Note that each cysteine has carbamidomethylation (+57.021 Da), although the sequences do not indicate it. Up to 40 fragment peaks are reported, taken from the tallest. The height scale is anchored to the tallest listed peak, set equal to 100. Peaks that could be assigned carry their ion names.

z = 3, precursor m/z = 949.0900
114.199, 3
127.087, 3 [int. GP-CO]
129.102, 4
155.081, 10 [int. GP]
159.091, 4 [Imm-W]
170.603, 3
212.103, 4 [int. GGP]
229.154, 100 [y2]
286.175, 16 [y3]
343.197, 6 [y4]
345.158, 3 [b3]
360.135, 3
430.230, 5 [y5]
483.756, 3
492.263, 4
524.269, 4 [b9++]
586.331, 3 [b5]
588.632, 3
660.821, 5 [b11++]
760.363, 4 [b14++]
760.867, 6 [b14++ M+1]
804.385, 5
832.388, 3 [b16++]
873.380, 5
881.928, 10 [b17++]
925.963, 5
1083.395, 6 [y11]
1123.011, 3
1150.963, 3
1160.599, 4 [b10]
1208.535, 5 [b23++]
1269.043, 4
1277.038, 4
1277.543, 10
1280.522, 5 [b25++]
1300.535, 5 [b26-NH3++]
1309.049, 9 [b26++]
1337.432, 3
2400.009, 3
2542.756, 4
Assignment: WGTKIKDAM(+15.99)ICAGASGVSSCM(+15.99)GDSGGPL
Estimated confidence: good
Chemical formula: C116H189N33O42S4
Theoretical neutral mass: 2844.2551 Da
Precursor error: -2.4 ppm
Matched intensity: 75%
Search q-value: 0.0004
Protein's organism: Bos taurus
Residues the ladder does not order: W1-T3, K4-I5, K6-M9, A12-A14, S15-G16, S18-D23, P27-L28

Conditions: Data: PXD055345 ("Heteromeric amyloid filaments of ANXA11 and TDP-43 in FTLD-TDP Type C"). Source organism: Homo sapiens. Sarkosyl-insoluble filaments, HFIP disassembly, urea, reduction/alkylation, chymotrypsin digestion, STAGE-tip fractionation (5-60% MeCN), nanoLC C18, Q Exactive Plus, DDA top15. Experimental condition: material: prefrontal cortex, sarkosyl-insoluble filament extract; clinical group: FTLD-TDP type C; extract: sarkosyl-insoluble, chymotrypsin digest; fraction: 5. Proteins were cut into peptides with chymotrypsin. Instrument = Q Exactive Plus; fragmentation = HCD.